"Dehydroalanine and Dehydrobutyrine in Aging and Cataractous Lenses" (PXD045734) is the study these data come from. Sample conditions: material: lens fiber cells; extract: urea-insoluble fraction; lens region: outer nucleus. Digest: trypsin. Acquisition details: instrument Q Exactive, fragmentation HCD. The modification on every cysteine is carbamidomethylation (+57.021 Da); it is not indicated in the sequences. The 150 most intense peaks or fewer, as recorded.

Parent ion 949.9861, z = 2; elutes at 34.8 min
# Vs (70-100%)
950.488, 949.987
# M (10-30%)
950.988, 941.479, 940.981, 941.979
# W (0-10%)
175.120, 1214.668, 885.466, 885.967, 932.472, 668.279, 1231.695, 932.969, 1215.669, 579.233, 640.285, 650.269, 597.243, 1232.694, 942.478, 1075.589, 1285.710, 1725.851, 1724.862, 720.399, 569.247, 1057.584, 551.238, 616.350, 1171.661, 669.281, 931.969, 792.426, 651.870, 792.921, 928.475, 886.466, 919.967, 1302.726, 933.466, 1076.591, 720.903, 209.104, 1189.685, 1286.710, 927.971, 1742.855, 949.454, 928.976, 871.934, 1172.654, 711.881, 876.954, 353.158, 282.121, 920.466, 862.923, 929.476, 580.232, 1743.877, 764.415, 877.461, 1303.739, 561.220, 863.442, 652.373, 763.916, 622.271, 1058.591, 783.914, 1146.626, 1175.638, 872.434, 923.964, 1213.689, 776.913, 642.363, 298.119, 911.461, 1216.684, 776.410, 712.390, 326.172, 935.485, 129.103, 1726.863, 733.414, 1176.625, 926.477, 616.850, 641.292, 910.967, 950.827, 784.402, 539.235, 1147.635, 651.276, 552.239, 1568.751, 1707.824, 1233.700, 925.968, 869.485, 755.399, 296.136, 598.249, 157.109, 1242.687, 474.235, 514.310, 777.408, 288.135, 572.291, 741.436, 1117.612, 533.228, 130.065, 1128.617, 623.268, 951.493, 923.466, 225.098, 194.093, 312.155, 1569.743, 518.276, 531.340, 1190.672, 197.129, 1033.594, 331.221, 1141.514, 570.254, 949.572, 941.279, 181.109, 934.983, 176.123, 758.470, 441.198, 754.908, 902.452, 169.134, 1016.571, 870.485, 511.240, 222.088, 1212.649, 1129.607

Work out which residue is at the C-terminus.
Arginine, written R.

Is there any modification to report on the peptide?
Nope.

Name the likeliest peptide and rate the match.
  EWGSHAPTFQVQSIRR - confident

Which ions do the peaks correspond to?
157.11 -> y1-H2O, 175.12 -> y1, 176.12 -> y1 isotope, 181.11 -> int HA-CO, 209.10 -> int HA, 225.10 -> int SH, 282.12 -> int GSH, 288.14 -> a2, 296.14 -> int SHA, 298.12 -> b2-H2O, 331.22 -> y2, 353.16 -> int GSHA, 474.24 -> int PTFQ, 514.31 -> y4-NH3, 531.34 -> y4, 569.25 -> a5, 570.25 -> a5 isotope, 579.23 -> b5-H2O, 580.23 -> b5-H2O isotope, 597.24 -> b5, 598.25 -> b5 isotope, 616.35 -> y10^2+, 616.85 -> y10^2+ isotope, 640.29 -> a6, 641.29 -> a6 isotope, 650.27 -> b6-H2O, 651.28 -> b6-H2O isotope, 651.87 -> y11^2+, 652.37 -> y11^2+ isotope, 668.28 -> b6, 669.28 -> b6 isotope, 711.88 -> y12-NH3^2+, 720.40 -> y12^2+, 720.90 -> y12^2+ isotope, 741.44 -> y6-NH3, 754.91 -> y13-H2O^2+, 755.40 -> y13-NH3^2+, 758.47 -> y6, 763.92 -> y13^2+, 764.42 -> y13^2+ isotope, 783.91 -> y14-NH3^2+, 792.43 -> y14^2+, 792.92 -> y14^2+ isotope, 862.92 -> b15^2+, 876.95 -> y15-NH3^2+, 877.46 -> y15-NH3^2+ isotope, 885.47 -> y15^2+, 885.97 -> y15^2+ isotope, 886.47 -> y15^2+ 2nd isotope, 940.98 -> prec-H2O^2+, 941.48 -> prec-NH3^2+, 941.98 -> prec-NH3^2+ isotope, 942.48 -> prec-NH3^2+ 2nd isotope, 949.99 -> prec^2+, 950.49 -> prec^2+ isotope, 950.99 -> prec^2+ 2nd isotope, 951.49 -> prec^2+ 3rd isotope, 1016.57 -> y8-NH3, 1033.59 -> y8, 1117.61 -> y9-NH3, 1141.51 -> b10, 1213.69 -> y10-H2O, 1214.67 -> y10-NH3, 1215.67 -> y10-NH3 isotope, 1231.70 -> y10, 1232.69 -> y10 isotope, 1233.70 -> y10 2nd isotope, 1285.71 -> y11-NH3, 1286.71 -> y11-NH3 isotope, 1302.73 -> y11, 1303.74 -> y11 isotope, 1568.75 -> b14, 1569.74 -> b14 isotope, 1707.82 -> b15-NH3, 1724.86 -> b15, 1725.85 -> b15 isotope, 1726.86 -> b15 2nd isotope